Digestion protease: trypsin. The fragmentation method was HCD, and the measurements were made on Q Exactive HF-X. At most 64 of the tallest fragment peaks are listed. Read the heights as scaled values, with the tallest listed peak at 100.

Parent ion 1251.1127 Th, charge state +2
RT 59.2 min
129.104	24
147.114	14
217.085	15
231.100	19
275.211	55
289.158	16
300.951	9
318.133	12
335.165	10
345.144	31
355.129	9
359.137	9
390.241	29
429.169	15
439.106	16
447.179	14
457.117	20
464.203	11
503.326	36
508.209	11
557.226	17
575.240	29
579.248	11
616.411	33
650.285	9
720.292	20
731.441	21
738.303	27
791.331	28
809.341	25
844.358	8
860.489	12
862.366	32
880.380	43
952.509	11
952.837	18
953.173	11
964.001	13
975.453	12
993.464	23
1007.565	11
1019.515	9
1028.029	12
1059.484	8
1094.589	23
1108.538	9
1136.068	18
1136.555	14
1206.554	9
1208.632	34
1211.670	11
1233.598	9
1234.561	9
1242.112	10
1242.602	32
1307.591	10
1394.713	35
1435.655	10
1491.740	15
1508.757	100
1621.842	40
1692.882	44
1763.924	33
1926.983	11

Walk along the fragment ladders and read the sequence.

Precursor (2+) at m/z 1251.1127: neutral mass 2500.211 Da.

For the y series, read from the C-terminus and start from water plus a proton (19.018):
y1 147.114: +128.096 = K
y2 275.211: +128.097 = K
y3 390.241: +115.030 = D
y4 503.326: +113.085 = L/I
y5 616.411: +113.085 = L/I
y6 731.441: +115.030 = D
y7 860.489: +129.048 = E
y9 1094.589: +234.100 = a gap that could be A + Y, or F + S, or H + P
y10 1208.632: +114.043 = N
y11 1394.713: +186.081 = W
y12 1508.757: +114.044 = N
y13 1621.842: +113.085 = L/I
y14 1692.882: +71.040 = A
y15 1763.924: +71.042 = A
y16 1926.983: +163.059 = Y
Intact peptide (MH+) less the final y ion: 574.24 = a stretch of undetermined residues

b series (read from the N-terminus; start 1.007, a proton):
b2 231.100: +230.093 = a gap that could be E + T, or M + V
b3 318.133: +87.033 = S
b4 447.179: +129.046 = E
b5 575.240: +128.061 = Q
b6 738.303: +163.063 = Y
b7 809.341: +71.038 = A
b8 880.380: +71.039 = A
b9 993.464: +113.084 = L/I

Result: [gap 230.093]SEQYAALNWN[gap 234.100]EDLLDKK, incomplete where a mass is shown. L stands for leucine or isoleucine, which have the same mass.

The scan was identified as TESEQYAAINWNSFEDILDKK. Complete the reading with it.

230.093: TE, 230.090 by calculation
234.100: SF, 234.100 by calculation
Total: 2500.176 Da calculated, 2500.211 Da from the precursor.

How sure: 99%
Assigned peaks: y1 147.114; y2 275.211; y3 390.241; y4 503.326; y5 616.411; y6 731.441; y7 860.489; y9 1094.589; y10 1208.632; y11 1394.713; y12 1508.757; y13 1621.842; y14 1692.882; y15 1763.924; y16 1926.983; y16 2+ 964.001; y17 2+ 1028.029; y19 2+ 1136.068; b2 231.100; b3 318.133; b4 447.179; b5 575.240; b6 738.303; b7 809.341; b8 880.380; b9 993.464; y1-H2O 129.104; y12-NH3 1491.740; y17-NH3 2+ 1019.515; b4-H2O 429.169; b5-H2O 557.226; b6-H2O 720.292; b7-H2O 791.331; b8-H2O 862.366; b9-H2O 975.453; precursor-H2O 2+ 1242.112; precursor-NH3 2+ 1242.602; internal-ES 217.085; internal-SEQ 345.144; internal-SEQY 508.209